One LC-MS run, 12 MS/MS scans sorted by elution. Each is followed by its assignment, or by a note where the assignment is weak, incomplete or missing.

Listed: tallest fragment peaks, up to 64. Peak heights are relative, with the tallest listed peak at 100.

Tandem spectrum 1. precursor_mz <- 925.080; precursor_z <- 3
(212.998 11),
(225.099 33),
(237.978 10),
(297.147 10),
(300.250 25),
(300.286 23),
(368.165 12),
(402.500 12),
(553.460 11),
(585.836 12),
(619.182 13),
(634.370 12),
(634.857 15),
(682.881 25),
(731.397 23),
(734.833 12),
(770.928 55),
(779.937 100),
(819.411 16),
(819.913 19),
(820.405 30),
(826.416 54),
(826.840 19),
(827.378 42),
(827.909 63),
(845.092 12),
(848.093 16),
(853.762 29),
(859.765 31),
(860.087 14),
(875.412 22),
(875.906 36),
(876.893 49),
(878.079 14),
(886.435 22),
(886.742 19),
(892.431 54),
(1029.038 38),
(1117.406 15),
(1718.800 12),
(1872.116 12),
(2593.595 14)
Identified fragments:
y14++ 779.94
y14-H2O++ 770.93
precursor-H3PO4+++ 892.43
y19++ 1029.04
b2 225.10
y12++ 682.88
y13++ 731.40
b11-H3PO4 1117.41
b6-H3PO4 619.18
y10++ 585.84
Ranking:
- SHS[Phospho]GTS[Phospho]PDNTAPPPPPPR[Label:13C(6)]PQPSHSR[Label:13C(6)]	0.55
- S[Phospho]HSGTS[Phospho]PDNTAPPPPPPR[Label:13C(6)]PQPSHSR[Label:13C(6)]	0.15
- SHSGT[Phospho]S[Phospho]PDNTAPPPPPPR[Label:13C(6)]PQPSHSR[Label:13C(6)]	0.05

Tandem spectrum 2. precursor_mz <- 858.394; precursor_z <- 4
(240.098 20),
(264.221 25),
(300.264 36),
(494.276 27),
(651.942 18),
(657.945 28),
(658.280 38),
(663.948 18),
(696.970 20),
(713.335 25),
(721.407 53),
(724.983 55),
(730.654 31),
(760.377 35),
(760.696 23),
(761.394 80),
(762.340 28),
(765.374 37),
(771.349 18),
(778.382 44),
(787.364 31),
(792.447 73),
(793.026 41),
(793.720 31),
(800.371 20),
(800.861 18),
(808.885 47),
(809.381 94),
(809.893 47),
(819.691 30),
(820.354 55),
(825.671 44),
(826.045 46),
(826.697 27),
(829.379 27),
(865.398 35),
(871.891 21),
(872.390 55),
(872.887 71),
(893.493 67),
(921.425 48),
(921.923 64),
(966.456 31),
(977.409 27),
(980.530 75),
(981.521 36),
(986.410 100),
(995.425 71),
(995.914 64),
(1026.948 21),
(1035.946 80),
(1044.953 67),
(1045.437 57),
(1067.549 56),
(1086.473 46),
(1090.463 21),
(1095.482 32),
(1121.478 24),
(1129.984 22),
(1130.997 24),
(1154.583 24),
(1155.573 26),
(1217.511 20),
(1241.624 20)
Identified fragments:
b18-H2O++ 986.41
b19-H2O++ 1035.95
y9 980.53
y7 792.45
b18++ 995.43
b19++ 1044.95
y8 893.49
y10 1067.55
b14-H2O++ 820.35
y6 721.41
b20-H2O++ 1086.47
b20++ 1095.48
b20+++ 730.65
y4 494.28
y2 264.22
y11 1154.58
b21-H2O++ 1129.98
b9 1090.46
b2-H2O 240.10
b19+++ 696.97
y12 1241.62
b23-NH3++ 1217.51
b18+++ 663.95
Ranking:
- EQHQHSDLDSNQTHSSGTVTSSSSTANIDDLK[Label:2H(4)]	0.90
Protein: Cytoskeleton-associated protein 5 (CKAP5, Q14008)
Protein positions: 1990-2021

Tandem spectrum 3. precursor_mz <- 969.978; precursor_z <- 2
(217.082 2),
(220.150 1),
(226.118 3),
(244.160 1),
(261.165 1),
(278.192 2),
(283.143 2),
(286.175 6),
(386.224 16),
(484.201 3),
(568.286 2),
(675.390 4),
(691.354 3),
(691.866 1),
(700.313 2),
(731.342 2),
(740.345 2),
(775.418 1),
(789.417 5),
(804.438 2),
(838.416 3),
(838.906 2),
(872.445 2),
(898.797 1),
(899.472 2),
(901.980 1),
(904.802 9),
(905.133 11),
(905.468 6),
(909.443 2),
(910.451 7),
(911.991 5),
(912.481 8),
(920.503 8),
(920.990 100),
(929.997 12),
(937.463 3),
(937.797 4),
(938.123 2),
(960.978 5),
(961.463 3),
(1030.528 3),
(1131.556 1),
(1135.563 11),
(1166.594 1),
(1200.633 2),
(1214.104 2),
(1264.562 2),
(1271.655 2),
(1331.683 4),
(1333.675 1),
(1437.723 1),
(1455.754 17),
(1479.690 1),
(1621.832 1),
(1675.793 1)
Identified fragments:
precursor-H3PO4++ 920.99
y15 1455.75
b4-H3PO4 386.22
precursor-H2O++ 960.98
y7 675.39
y10 1030.53
precursor-NH3++ 961.46
b4 484.20
y12 1200.63
y8 804.44
b12 1264.56
y2 278.19
b2 220.15
y2-NH3 261.17
b12-H3PO4 1166.59
y17-H3PO4 1621.83
Ranking:
- R[Label:13C(6)]GPS[Phospho]PSAGLPEEGPTAAPR[Label:13C(6)]	0.90
Protein: TRIO and F-actin-binding protein (TRIOBP, Q9H2D6)
Protein positions: 85-103

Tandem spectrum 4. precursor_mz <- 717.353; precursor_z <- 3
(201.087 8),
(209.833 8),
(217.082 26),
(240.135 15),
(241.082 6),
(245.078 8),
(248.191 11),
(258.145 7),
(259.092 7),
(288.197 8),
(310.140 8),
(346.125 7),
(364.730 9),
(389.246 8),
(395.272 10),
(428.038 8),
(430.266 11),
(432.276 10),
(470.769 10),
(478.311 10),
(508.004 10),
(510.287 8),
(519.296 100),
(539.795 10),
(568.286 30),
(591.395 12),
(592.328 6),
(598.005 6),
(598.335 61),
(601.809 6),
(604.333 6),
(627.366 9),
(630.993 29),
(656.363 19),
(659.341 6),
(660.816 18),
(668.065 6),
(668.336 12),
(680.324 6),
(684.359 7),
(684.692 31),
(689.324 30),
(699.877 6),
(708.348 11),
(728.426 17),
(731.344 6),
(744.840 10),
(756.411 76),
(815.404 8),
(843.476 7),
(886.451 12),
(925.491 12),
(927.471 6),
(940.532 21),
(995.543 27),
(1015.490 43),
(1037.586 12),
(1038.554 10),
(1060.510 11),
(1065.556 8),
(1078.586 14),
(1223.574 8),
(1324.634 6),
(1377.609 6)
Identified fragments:
y9-H3PO4++ 519.30
b10 1015.49
precursor-H3PO4+++ 684.69
y9++ 568.29
y16+++ 630.99
y8-H3PO4 940.53
y5-H3PO4 591.40
b9 886.45
y11++ 668.34
y9-H3PO4 1037.59
y8-H3PO4++ 470.77
y4-H3PO4 478.31
y3 395.27
internal-PR[Label:13C(6)]PQAA 627.37
y6-H3PO4++ 364.73
b8 815.40
internal-PPD 310.14
y7-H3PO4 843.48
b14++ 731.34
b13 1324.63
Ranking:
- SGDPR[Label:13C(6)]PQAAEPPDHLT[Phospho]ITR[Label:13C(6)]	0.90
- SGDPR[Label:13C(6)]PQAAEPPDHLTIT[Phospho]R[Label:13C(6)]	0.10

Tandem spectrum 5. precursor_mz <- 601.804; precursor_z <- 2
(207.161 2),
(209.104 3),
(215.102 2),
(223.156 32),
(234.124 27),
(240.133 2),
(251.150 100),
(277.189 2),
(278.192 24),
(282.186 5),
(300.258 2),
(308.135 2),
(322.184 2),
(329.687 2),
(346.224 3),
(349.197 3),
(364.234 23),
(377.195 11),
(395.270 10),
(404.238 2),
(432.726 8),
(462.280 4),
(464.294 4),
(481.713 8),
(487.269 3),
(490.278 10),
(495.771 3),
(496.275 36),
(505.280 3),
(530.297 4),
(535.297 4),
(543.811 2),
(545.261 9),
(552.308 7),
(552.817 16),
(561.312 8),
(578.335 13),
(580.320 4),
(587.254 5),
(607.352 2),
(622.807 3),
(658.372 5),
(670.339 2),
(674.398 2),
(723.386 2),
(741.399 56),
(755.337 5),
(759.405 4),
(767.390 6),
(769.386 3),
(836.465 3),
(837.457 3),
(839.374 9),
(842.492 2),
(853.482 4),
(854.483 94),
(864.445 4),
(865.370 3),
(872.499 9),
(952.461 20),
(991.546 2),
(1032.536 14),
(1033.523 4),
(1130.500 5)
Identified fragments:
b2 251.15
y7-H3PO4 854.48
y6-H3PO4 741.40
y8-H3PO4++ 496.28
a2 223.16
b3 364.23
y7 952.46
precursor-H3PO4++ 552.82
y5-H3PO4 578.34
y3 395.27
y8++ 545.26
y6 839.37
y2 282.19
y4-H3PO4 464.29
b3-H2O 346.22
y8-H3PO4 991.55
Ranking:
- LHLYNS[Phospho]LTR[Label:13C(6)]	0.99
Protein: Cysteine--tRNA ligase, cytoplasmic (CARS1, P49589)
Protein positions: 29-37

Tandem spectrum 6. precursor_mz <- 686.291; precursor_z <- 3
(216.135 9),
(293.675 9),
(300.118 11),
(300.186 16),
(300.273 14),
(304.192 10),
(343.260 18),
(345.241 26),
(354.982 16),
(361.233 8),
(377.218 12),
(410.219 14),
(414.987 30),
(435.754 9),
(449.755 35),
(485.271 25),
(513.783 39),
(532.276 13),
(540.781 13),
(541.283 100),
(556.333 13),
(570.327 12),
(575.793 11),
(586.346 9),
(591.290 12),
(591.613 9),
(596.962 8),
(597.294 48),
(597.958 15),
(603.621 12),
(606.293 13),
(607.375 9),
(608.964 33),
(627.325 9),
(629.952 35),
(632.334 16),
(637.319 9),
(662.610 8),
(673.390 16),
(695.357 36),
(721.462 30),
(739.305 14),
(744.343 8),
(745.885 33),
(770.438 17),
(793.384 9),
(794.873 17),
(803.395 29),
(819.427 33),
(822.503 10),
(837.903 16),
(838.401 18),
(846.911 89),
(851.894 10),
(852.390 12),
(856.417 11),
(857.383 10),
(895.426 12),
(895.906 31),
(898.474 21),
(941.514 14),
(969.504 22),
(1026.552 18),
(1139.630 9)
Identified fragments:
y8++ 541.28
y15-H3PO4++ 895.91
y2 343.26
y13-H3PO4++ 794.87
y10-H3PO4++ 632.33
y8-H2O++ 532.28
y14-H3PO4++ 852.39
y9-H3PO4++ 575.79
y4++ 293.68
y4 586.35
y12-H3PO4++ 744.34
y16+++ 662.61
Ranking:
- APSDTGS[Phospho]LS[Phospho]PPWDQDR[Label:13C(6)]R[Label:13C(6)]	0.80
- APSDT[Phospho]GSLS[Phospho]PPWDQDR[Label:13C(6)]R[Label:13C(6)]	0.05
Protein: Melanoma inhibitory activity protein 2 (MIA2, Q96PC5)
Protein positions: 1196-1212

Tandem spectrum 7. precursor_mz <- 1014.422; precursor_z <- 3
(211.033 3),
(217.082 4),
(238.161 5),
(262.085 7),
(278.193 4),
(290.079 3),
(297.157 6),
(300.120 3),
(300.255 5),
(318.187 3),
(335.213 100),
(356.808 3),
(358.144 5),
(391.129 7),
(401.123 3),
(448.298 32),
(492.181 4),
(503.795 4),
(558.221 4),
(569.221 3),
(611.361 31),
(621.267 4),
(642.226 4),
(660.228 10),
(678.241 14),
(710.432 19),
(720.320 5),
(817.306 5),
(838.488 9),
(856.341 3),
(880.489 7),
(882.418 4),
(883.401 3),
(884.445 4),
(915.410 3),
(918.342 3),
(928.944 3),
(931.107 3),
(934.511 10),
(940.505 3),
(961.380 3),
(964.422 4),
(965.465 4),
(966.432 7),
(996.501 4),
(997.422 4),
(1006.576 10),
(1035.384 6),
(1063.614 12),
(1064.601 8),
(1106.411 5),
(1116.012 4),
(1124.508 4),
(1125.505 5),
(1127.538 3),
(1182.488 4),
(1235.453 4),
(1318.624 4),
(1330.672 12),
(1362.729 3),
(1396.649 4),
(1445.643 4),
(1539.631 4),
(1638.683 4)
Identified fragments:
y3 335.21
y4 448.30
y5 611.36
y6 710.43
b6 678.24
y10 1063.61
y9 1006.58
b6-H2O 660.23
y7 838.49
b2 262.09
b3 391.13
internal-PAQ 297.16
b9 1035.38
internal-EPM 358.14
y2 238.16
b10 1106.41
b11 1235.45
b4 492.18
internal-PMEAE 558.22
y9++ 503.80
internal-ES 217.08
y3-NH3 318.19
internal-C[Carbamidomethyl]E 290.08
Ranking:
- TC[Carbamidomethyl]ETGEPMEAESGDTSS[Phospho]EGPAQVYLPGR[Label:13C(6)]	0.40
- TC[Carbamidomethyl]ETGEPMEAESGDTS[Phospho]SEGPAQVYLPGR[Label:13C(6)]	0.30
- TC[Carbamidomethyl]ETGEPMEAESGDT[Phospho]SSEGPAQVYLPGR[Label:13C(6)]	0.15
- TC[Carbamidomethyl]ETGEPMEAES[Phospho]GDTSSEGPAQVYLPGR[Label:13C(6)]	0.10
Protein: Glutamate-rich WD repeat-containing protein 1 (GRWD1, Q9BQ67)
Protein positions: 10-37

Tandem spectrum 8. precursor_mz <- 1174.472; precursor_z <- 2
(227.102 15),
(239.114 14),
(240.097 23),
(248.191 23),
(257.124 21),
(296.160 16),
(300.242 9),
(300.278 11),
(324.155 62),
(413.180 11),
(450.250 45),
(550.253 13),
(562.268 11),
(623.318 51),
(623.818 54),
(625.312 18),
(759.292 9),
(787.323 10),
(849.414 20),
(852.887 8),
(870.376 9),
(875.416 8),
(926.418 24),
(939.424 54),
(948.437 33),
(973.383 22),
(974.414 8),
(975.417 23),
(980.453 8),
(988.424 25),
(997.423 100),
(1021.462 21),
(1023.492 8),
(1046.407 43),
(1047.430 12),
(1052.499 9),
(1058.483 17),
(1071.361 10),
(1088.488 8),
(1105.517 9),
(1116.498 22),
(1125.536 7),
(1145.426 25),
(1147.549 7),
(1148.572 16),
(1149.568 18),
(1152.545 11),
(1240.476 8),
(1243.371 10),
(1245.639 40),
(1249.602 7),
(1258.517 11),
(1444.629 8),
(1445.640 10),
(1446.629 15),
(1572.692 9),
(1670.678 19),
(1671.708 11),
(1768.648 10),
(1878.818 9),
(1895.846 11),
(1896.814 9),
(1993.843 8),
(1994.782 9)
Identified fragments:
y18-H3PO4++ 997.42
internal-PPE 324.16
y4 450.25
y18++ 1046.41
y11-H3PO4 1145.43
b2-NH3 240.10
b8-NH3 975.42
y9-H3PO4 973.38
b2 257.12
y15-H3PO4 1670.68
b13-NH3 1446.63
b2-H2O 239.11
internal-PPEPE 550.25
y12-H3PO4 1258.52
b5-H2O 562.27
internal-PEW 413.18
y9 1071.36
y15 1768.65
b13-H2O 1445.64
y7-H3PO4 787.32
b9 1105.52
y17 1994.78
y17-H3PO4 1896.81
b9-NH3 1088.49
y18-H3PO4 1993.84
Ranking:
- QQPPEPEWIGDGES[Phospho]TS[Phospho]PSDK[Label:2H(4)]	0.40
- QQPPEPEWIGDGEST[Phospho]S[Phospho]PSDK[Label:2H(4)]	0.40
- QQPPEPEWIGDGES[Phospho]T[Phospho]SPSDK[Label:2H(4)]	0.05
Protein: ATP-binding cassette sub-family F member 1 (ABCF1, Q8NE71)
Protein positions: 7-26

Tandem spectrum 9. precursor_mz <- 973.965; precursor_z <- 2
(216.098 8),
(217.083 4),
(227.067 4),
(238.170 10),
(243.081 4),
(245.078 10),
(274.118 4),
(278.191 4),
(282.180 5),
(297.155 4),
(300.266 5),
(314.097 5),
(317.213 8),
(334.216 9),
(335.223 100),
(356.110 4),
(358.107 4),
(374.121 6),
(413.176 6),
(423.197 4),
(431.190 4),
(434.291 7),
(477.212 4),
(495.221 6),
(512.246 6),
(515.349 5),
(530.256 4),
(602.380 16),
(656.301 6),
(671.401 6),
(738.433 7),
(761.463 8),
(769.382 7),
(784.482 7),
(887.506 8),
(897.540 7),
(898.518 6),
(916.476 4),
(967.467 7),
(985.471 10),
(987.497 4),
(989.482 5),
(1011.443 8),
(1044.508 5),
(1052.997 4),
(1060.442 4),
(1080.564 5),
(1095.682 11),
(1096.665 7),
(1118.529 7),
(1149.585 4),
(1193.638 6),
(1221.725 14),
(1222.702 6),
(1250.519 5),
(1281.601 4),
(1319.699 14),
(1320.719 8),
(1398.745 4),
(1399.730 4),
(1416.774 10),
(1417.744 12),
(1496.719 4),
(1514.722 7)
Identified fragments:
y3 335.22
y6 602.38
y13-H3PO4 1319.70
y11-H3PO4 1095.68
y2 238.17
b3 216.10
y3-H2O 317.21
y4 434.29
y7 769.38
y8-H3PO4 784.48
b16-H3PO4 1514.72
y7-H3PO4 671.40
internal-TLLS[Phospho] 495.22
b8-H3PO4 656.30
y11 1193.64
b6-H2O 512.25
b5-H2O 413.18
b12-H3PO4 1080.56
b5 431.19
b6 530.26
Ranking:
- GGTSQVGS[Phospho]PTLLS[Phospho]PAVPSK[Label:2H(4)]	0.99
Protein: Structure-specific endonuclease subunit SLX4 (SLX4, Q8IY92)
Protein positions: 1063-1081

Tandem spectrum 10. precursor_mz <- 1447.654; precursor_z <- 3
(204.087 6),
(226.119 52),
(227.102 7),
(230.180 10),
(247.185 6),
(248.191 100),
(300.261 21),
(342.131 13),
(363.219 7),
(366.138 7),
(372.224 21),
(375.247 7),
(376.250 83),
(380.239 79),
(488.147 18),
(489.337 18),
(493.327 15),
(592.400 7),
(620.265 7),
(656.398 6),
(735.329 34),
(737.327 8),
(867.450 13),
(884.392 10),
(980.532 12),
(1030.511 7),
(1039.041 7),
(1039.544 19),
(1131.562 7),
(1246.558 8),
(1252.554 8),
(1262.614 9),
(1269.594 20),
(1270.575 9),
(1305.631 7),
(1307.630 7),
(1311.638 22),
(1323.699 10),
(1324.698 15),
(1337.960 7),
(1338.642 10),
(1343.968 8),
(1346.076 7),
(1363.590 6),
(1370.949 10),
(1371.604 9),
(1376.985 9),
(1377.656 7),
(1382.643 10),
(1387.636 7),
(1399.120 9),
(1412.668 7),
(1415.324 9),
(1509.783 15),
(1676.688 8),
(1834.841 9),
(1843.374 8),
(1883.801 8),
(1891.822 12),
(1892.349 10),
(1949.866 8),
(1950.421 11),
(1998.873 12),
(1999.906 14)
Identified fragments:
y2 248.19
y6 735.33
internal-PC[Carbamidomethyl]DD 488.15
y11 isotope 1324.70
b18-H3PO4 1999.91
y7 867.45
internal-DPE 342.13
y8 980.53
b8 884.39
y2-H2O 230.18
y11 1323.70
y5-H2O 620.27
y18++ 1039.04
y3 363.22
Ranking:
- VDPEDTNLNQDS[Phospho]AK[Label:2H(4)]ELEDS[Phospho]PQENVSVTEIIK[Label:2H(4)]PC[Carbamidomethyl]DDPK[Label:2H(4)]	0.75
- VDPEDT[Phospho]NLNQDSAK[Label:2H(4)]ELEDS[Phospho]PQENVSVTEIIK[Label:2H(4)]PC[Carbamidomethyl]DDPK[Label:2H(4)]	0.10
Protein: DnaJ homolog subfamily C member 21 (DNAJC21, Q5F1R6)
Protein positions: 412-448

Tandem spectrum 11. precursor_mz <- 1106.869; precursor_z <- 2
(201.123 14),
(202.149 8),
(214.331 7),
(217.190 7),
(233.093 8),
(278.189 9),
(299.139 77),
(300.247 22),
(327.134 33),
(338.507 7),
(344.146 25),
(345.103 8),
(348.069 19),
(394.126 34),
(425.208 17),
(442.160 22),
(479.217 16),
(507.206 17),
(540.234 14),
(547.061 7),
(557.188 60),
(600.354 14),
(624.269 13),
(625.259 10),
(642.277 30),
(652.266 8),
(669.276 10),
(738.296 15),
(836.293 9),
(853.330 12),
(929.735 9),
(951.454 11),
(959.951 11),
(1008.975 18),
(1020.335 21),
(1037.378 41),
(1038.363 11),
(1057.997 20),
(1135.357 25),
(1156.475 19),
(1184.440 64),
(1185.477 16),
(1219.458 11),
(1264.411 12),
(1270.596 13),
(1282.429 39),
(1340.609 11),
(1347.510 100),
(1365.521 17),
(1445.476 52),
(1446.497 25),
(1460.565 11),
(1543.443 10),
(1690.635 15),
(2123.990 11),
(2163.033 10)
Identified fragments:
a2 299.14
b4 557.19
y11-H3PO4 1445.48
y10-H3PO4 1282.43
internal-YDD 394.13
b2 327.13
internal-DDI 344.15
y9-H3PO4 1135.36
b3 442.16
y8-H3PO4 1020.34
internal-YDDI 507.21
y3 425.21
y6-H3PO4 738.30
y4 540.23
y7-H3PO4 853.33
y5 669.28
y11 1543.44
b5-H2O 652.27
Ranking:
- YYDDIYFDS[Phospho]DS[Phospho]EDEDR[Label:13C(6)]	0.99
Protein: E2F-associated phosphoprotein (EAPP, Q56P03)
Protein positions: 101-116

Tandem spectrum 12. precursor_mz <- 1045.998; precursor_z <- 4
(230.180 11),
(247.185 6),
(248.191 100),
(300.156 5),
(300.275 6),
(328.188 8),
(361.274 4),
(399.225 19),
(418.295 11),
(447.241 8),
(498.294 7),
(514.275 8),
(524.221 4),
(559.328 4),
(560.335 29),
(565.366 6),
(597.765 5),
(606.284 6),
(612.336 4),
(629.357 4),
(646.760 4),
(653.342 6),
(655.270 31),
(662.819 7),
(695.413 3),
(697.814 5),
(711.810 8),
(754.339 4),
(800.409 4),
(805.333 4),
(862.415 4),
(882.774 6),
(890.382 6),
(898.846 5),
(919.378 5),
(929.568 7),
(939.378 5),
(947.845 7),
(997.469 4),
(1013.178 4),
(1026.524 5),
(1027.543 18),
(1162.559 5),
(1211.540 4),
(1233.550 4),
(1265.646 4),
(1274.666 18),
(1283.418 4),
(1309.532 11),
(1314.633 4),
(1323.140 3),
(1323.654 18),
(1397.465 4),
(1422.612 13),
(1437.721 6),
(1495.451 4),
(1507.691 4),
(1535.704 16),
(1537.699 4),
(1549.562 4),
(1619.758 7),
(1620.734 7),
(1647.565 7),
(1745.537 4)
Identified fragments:
b11++ 655.27
y5 560.34
y9 1027.54
y26-H3PO4++ 1274.67
y26++ 1323.65
b13 1535.70
b12 1422.61
b11 1309.53
y9++ 514.28
b5-H3PO4 447.24
b12++ 711.81
y9-H3PO4 929.57
b12-H3PO4++ 662.82
b11-H3PO4++ 606.28
y26+++ 882.77
b13-H3PO4 1437.72
b8 919.38
y6-H3PO4 629.36
y26-H2O++ 1314.63
b7 805.33
b11-NH3++ 646.76
b9++ 524.22
Ranking:
- TR[Label:13C(6)]GGS[Phospho]PYNQFDIIPGDTLGGHTGPAGDSWLPAK[Label:2H(4)]S[Phospho]PPTNK[Label:2H(4)]	0.80
- T[Phospho]R[Label:13C(6)]GGSPYNQFDIIPGDTLGGHTGPAGDSWLPAK[Label:2H(4)]S[Phospho]PPTNK[Label:2H(4)]	0.10
Protein: Trinucleotide repeat-containing gene 6B protein (TNRC6B, Q9UPQ9)
Protein positions: 1428-1466

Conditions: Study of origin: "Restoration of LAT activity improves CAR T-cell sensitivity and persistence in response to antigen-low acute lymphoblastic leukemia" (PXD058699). The origin of the sample is Homo sapiens. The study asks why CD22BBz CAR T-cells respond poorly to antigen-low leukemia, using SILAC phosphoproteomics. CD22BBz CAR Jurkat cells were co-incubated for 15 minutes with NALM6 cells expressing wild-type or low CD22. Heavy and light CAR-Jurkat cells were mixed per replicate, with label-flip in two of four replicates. For digestion, trypsin was used. Recorded with HCD fragmentation (instrument: Q Exactive HF-X).